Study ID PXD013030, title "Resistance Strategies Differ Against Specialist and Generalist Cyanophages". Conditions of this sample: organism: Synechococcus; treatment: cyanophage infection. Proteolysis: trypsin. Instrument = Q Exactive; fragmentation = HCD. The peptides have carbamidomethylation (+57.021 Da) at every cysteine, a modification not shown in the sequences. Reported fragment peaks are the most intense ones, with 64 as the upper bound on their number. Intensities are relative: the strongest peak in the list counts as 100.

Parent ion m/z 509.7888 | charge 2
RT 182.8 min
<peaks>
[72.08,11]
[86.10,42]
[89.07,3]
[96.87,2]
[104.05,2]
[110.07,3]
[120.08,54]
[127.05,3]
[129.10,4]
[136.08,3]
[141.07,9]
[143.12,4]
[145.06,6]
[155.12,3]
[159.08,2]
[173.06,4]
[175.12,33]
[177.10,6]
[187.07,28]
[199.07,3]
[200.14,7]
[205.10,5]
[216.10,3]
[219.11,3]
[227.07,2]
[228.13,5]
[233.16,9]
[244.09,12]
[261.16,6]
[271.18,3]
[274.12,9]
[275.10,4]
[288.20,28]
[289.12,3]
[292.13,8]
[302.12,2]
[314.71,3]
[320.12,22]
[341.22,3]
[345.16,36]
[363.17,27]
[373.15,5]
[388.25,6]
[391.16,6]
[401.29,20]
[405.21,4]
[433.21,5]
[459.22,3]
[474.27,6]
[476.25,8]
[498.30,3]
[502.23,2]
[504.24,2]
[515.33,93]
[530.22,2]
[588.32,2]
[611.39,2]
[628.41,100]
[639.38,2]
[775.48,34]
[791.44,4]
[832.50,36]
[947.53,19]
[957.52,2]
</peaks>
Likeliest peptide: AN[Deamidated]GFLNILR 99%
PTMs: deamidation on N2 | Molecular formula: C46H75N13O13 | Precursor error: +2.3 ppm | Intensity explained: 83% | Cleavages seen: 8 of 8 | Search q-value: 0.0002 | Neutral mass: 1017.563 Da | Order taken from the database: none
Ion assignments:
<peaks>
[72.08,11] "?"
[86.10,42] "L/I immonium"
[89.07,3] "?"
[96.87,2] "?"
[104.05,2] "?"
[110.07,3] "?"
[120.08,54] "F immonium"
[127.05,3] "?"
[129.10,4] "?"
[136.08,3] "?"
[141.07,9] "?"
[143.12,4] "?"
[145.06,6] "int. N[Deamidated]G-CO"
[155.12,3] "?"
[159.08,2] "a2"
[173.06,4] "int. N[Deamidated]G"
[175.12,33] "y1"
[177.10,6] "int. GF-CO"
[187.07,28] "b2"
[199.07,3] "?"
[200.14,7] "int. LN-CO"
[205.10,5] "int. GF"
[216.10,3] "a3"
[219.11,3] "?"
[227.07,2] "b3-NH3"
[228.13,5] "int. LN"
[233.16,9] "int. FL-CO"
[244.09,12] "b3"
[261.16,6] "int. FL"
[271.18,3] "y2-NH3"
[274.12,9] "?"
[275.10,4] "?"
[288.20,28] "y2"
[289.12,3] "?"
[292.13,8] "?"
[302.12,2] "?"
[314.71,3] "y5++"
[320.12,22] "int. N[Deamidated]GF"
[341.22,3] "int. LNI"
[345.16,36] "?"
[363.17,27] "a4"
[373.15,5] "b4-H2O"
[388.25,6] "y6++"
[391.16,6] "b4"
[401.29,20] "y3"
[405.21,4] "?"
[433.21,5] "int. N[Deamidated]GFL"
[459.22,3] "?"
[474.27,6] "y8++"
[476.25,8] "a5"
[498.30,3] "y4-NH3"
[502.23,2] "?"
[504.24,2] "b5"
[515.33,93] "y4"
[530.22,2] "?"
[588.32,2] "?"
[611.39,2] "y5-NH3"
[628.41,100] "y5"
[639.38,2] "?"
[775.48,34] "y6"
[791.44,4] "?"
[832.50,36] "y7"
[947.53,19] "y8"
[957.52,2] "?"
</peaks>